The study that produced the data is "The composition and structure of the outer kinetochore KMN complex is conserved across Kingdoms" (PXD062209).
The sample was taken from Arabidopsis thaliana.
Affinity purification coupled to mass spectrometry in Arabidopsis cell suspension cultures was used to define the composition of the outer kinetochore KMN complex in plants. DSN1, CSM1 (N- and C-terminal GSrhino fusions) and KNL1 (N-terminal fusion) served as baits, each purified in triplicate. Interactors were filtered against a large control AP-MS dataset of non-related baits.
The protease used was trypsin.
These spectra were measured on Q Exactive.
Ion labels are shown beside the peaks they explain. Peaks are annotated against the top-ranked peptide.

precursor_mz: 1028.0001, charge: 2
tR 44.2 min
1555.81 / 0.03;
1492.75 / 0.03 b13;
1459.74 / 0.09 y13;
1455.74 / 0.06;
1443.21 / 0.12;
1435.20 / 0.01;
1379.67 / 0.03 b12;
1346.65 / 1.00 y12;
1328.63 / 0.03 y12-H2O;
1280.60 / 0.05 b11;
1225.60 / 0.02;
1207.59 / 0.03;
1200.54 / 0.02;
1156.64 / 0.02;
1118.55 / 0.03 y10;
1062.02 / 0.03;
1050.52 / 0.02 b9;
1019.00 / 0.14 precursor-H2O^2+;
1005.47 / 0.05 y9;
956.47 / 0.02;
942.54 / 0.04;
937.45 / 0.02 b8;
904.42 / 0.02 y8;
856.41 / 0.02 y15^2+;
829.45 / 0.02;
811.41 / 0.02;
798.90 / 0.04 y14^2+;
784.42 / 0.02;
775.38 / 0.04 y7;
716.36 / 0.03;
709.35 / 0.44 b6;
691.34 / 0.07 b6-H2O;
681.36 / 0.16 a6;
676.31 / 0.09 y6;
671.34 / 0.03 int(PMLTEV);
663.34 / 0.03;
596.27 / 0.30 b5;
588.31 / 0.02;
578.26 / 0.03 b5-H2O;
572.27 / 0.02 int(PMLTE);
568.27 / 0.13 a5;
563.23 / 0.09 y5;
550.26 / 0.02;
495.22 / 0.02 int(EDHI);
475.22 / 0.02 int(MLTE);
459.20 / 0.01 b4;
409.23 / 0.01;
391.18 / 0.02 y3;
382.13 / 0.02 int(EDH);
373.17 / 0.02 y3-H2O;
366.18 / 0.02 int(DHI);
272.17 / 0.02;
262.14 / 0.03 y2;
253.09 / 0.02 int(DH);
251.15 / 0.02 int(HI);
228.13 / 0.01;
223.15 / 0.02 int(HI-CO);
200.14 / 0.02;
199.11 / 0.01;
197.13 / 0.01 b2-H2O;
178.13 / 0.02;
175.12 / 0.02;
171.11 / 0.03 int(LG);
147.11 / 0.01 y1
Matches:
#1 LTEDHIPMLTEVLGDEDK | 0.99
Mods: none
Chemical formula: C88H143N21O33S
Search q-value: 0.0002
Neutral mass: 2053.986 Da